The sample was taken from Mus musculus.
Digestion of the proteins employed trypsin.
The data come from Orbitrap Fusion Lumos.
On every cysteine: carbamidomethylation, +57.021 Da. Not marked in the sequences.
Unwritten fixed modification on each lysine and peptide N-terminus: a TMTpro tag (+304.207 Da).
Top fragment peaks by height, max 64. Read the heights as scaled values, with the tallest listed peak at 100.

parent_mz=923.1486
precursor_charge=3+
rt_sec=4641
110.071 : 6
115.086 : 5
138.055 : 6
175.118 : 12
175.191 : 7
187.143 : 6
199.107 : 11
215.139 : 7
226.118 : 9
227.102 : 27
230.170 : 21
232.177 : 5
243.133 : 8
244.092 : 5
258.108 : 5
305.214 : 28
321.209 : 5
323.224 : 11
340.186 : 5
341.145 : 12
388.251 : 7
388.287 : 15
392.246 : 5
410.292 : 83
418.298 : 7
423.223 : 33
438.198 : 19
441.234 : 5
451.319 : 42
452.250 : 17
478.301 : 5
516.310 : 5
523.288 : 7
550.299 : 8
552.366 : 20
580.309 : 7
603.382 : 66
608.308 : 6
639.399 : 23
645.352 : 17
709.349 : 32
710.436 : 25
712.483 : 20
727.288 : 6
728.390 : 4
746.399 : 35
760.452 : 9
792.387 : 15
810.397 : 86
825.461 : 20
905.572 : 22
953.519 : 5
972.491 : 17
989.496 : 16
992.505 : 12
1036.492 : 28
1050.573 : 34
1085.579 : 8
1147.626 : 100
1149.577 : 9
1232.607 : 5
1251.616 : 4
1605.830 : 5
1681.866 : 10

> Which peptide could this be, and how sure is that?
M(ox)AGETPELTLEQPPQDASTK
Probability correct: 99%

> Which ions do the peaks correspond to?
187.143 is LT-CO internal; 199.107 is TP internal; 215.139 is LT internal; 226.118 is QP internal; 227.102 is PE internal; 243.133 is EL internal; 244.092 is QD internal; 258.108 is EQ internal; 305.214 is whole tag; 340.186 is PEL internal; 341.145 is PQD internal; 438.198 is PPQD internal; 441.234 is TPEL internal; 451.319 is y1; 452.250 is b1; 516.310 is b3-CH4SO; 523.288 is b2; 552.366 is y2; 580.309 is b3; 639.399 is y3; 645.352 is b4-CH4SO; 709.349 is b4; 710.436 is y4; 746.399 is b5-CH4SO; 792.387 is b5-H2O; 810.397 is b5; 825.461 is y5; 953.519 is y6; 972.491 is b7-CH4SO; 1036.492 is b7; 1050.573 is y7; 1085.579 is b8-CH4SO; 1147.626 is y8; 1149.577 is b8; 1232.607 is b9-H2O

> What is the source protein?
Apoptosis regulator BAX (Bax, Q07813), residues 38 to 57 (shared; other genes: 1).

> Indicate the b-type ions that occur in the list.
b1, b2, b3, b4, b5, b7 and b8.